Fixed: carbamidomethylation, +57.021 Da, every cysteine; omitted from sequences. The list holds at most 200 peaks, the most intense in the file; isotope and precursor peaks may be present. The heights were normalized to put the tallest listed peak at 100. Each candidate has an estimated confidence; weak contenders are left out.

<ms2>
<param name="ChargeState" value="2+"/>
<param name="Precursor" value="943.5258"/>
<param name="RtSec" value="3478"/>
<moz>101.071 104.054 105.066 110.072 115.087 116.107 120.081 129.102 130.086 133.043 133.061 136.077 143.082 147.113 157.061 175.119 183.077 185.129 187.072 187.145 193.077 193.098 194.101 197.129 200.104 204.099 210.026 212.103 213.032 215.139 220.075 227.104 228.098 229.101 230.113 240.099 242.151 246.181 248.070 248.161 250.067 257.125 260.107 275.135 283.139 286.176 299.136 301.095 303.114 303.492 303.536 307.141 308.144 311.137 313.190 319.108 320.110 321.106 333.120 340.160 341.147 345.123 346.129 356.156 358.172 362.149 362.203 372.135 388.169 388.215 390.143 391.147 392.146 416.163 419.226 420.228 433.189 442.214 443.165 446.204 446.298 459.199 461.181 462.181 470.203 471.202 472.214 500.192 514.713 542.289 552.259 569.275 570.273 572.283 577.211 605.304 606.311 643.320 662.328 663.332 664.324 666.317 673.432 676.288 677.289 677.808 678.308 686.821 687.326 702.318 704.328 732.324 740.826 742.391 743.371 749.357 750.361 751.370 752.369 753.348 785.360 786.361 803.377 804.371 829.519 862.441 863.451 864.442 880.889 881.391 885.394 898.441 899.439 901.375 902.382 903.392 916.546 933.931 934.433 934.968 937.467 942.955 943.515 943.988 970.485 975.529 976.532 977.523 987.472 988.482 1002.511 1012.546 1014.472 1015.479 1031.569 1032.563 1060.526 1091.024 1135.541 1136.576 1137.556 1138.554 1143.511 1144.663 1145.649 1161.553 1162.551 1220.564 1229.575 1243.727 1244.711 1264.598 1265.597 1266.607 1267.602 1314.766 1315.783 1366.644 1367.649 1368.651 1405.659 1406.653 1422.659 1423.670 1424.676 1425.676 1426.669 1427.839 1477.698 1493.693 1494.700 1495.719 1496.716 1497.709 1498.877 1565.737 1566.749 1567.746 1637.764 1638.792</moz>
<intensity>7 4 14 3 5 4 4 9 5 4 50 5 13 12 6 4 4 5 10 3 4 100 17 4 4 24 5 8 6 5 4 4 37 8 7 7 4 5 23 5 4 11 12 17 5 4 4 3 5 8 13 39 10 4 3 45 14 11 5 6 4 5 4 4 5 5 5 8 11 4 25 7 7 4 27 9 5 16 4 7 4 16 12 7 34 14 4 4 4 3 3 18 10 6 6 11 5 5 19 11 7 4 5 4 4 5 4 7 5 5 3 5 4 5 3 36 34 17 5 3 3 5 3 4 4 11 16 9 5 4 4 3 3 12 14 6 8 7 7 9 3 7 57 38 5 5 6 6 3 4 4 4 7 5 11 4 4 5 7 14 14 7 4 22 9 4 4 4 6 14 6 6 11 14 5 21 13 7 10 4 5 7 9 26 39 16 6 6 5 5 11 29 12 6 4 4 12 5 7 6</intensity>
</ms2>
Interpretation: MQQAIAVLDSGVGGLTVVK [0.90]
Modifications: none | Chemical formula: C82H144N22O26S | Calculated mass: 1885.0343 Da | Precursor error: +1.5 ppm | Backbone bonds with an ion: 13 of 18 | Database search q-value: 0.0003 | Observed mass: 1885.037 Da
Assignments: 1144.66 = y_12 | 1314.77 = y_14 | 459.20 = b_4 | 1243.73 = y_13 | 260.11 = b_2 | 147.11 = y_1 | 1031.57 = y_11 | 388.17 = b_3 | 129.10 = y_1-H2O | 916.55 = y_10 | 101.07 = imm(Q) | 572.28 = b_5 | 1427.84 = y_15 | 643.32 = b_6 | 742.39 = b_7 | 673.43 = y_7 | 130.09 = y_1-NH3 | 246.18 = y_2 | 970.49 = b_9 | 1032.56 = y_11 M+1 | 104.05 = imm(M) | 446.30 = y_4 | 829.52 = y_9 | 1498.88 = y_16
Probably co-isolated: SCAAAGTECLISGWGNTK (2+), giving 248.07 = b_2 | 248.16 = y_2 | 319.11 = b_3 | 362.20 = y_3 | 390.14 = b_4 | 419.23 = y_4 | 461.18 = b_5 | 605.30 = y_5 | 662.33 = y_6 | 749.36 = y_7 | 862.44 = y_8 | 975.53 = y_9 | 1264.60 = y_11

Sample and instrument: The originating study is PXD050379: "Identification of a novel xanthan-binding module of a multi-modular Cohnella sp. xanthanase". The biological material was derived from Cohnella sp. Sample details: strain: 56 VKM B-36720; genome: JAZDQE000000000; material: culture supernatant (secretome); extract: in-gel tryptic digest. Protease used: trypsin. The measurements used Q Exactive HF as the mass spectrometer and HCD for fragmentation.